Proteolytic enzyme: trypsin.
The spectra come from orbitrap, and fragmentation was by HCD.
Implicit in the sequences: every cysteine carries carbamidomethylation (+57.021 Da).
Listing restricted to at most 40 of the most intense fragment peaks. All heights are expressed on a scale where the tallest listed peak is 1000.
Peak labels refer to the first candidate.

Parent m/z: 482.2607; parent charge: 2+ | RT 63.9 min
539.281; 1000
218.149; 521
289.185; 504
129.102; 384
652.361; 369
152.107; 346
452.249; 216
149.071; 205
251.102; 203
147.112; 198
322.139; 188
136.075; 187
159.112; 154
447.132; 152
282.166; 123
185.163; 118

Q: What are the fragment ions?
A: 147.112: y1+, 218.149: y2+, 289.185: y3+, 452.249: y4+, 539.281: y5+, 652.361: y6+, 129.102: y1-H2O+, 251.102: int. SY, 322.139: int. SYA, 136.075: imm Y

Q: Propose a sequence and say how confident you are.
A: [Gln->pyro-Glu]-QTVLSYAAK
Assignment confidence: very strong, 99%

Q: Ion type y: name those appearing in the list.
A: y1, y2, y3, y4, y5 and y6.

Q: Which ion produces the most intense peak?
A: m/z 539.281 is due to y5+, that is, the last 5 residues (SYAAK), charge 1+.

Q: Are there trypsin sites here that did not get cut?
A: No, none.

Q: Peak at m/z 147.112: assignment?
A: The identity of the m/z 147.112 peak is y1+: the last residue (K), charge 1+.